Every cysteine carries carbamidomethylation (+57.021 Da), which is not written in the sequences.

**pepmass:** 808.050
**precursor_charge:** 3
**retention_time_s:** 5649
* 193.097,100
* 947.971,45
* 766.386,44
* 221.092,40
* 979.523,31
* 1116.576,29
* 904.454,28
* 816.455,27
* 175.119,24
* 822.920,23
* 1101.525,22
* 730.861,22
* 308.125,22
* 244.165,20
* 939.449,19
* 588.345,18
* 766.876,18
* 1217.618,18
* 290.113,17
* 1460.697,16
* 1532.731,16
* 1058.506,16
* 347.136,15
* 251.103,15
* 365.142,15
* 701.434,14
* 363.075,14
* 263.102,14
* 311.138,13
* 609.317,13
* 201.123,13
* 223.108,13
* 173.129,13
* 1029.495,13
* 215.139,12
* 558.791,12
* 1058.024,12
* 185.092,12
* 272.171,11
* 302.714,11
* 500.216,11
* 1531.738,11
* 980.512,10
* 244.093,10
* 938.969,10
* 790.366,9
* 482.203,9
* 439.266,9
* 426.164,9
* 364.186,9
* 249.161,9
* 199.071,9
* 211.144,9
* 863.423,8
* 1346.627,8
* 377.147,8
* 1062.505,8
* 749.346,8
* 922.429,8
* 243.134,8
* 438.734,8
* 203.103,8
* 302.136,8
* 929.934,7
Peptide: GYSGYSYLANETHYDITSRPK
ID confidence: 99%
PTMs: none | Formula: C108H156N28O36 | Explained intensity: 69% | From protein: Uncharacterized protein (CELE_ZK1058.9, C9IY21) | Location: 241-261 | Species: Caenorhabditis elegans | Neutral mass: 2421.128 Da | Stretches of unproven order: G1-Y2, N10-E11, T17-R19, P20-K21
Assigned peaks: 244.17 y2 | 588.35 y5 | 701.43 y6 | 816.46 y7 | 979.52 y8 | 1116.58 y9 | 558.79 y9^2 | 1217.62 y10 | 609.32 y10^2 | 1460.70 y12 | 730.86 y12^2 | 1531.74 y13 | 766.39 y13^2 | 822.92 y14^2 | 904.45 y15^2 | 947.97 y16^2 | 1029.50 y17^2 | 1058.02 y18^2 | 1101.53 y19^2 | 221.09 b2 | 308.13 b3 | 365.14 b4 | 938.97 y16-H2O^2 | 939.45 y16-NH3^2 | 290.11 b3-H2O | 347.14 b4-H2O | 193.10 a2 | 215.14 internal-IT | 223.11 internal-YS-CO | 244.09 internal-NE | 251.10 internal-YS | 364.19 internal-SYL | 1532.73 y13 isotope

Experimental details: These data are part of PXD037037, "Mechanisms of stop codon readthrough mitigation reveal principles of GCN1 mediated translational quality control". Species in the dataset: Caenorhabditis elegans and Homo sapiens. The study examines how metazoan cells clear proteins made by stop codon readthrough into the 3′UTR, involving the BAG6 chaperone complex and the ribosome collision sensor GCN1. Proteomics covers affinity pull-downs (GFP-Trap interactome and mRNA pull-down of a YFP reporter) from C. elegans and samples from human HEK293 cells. Peptides were generated by digestion with trypsin. Instrument: Q Exactive HF (fragmentation by HCD).